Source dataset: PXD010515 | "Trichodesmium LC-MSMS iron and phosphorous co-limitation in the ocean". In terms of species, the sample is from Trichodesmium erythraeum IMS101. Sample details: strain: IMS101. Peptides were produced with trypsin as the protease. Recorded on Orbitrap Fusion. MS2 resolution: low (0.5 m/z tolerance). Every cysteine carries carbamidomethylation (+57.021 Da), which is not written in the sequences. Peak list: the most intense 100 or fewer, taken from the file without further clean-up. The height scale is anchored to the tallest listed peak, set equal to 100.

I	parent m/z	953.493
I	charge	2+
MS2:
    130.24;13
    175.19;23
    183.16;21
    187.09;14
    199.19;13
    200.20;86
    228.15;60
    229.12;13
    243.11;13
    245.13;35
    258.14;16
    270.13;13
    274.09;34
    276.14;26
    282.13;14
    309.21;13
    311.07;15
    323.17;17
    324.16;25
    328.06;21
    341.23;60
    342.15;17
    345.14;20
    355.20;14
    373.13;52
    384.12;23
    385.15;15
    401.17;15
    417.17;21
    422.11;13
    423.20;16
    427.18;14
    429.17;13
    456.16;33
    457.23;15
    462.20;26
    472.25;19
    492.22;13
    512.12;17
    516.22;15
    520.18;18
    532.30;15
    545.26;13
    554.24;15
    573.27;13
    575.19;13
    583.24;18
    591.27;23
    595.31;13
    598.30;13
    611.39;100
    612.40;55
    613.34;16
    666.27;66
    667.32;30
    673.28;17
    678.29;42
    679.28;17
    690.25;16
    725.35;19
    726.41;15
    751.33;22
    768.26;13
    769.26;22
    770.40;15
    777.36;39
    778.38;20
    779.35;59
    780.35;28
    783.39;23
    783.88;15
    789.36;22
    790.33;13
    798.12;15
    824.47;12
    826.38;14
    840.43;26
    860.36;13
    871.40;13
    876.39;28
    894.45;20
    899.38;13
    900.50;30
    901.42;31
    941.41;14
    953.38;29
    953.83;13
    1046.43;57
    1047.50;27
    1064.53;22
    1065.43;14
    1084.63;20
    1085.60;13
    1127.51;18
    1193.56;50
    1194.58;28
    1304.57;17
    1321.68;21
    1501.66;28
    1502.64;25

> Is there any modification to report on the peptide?
Affirmative: oxidation on M5.

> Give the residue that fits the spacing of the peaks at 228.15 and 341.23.
Between the peaks lies a gap of 113.08, matching leucine or isoleucine (L/I), for which the residue mass is 113.08.

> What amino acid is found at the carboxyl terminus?
K = lysine.

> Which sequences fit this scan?
NLLPM(ox)QFGLVVSEWEK - 99%

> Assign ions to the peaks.
a2	200.20
b2	228.15
y2-H2O	258.14
y2	276.14
b3-H2O	323.17
b3-NH3	324.16
b3	341.23
y3	462.20
y4-H2O	573.27
y4	591.27
y5	678.29
y5+i	679.28
y6	777.36
y6+i	778.38
y13²⁺	783.39
b7	860.36
y7	876.39
b8-H2O	899.38
b8-NH3	900.50
y9	1046.43
y9+i	1047.50
y10	1193.56
y10+i	1194.58
y11	1321.68

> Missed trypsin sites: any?
None were missed.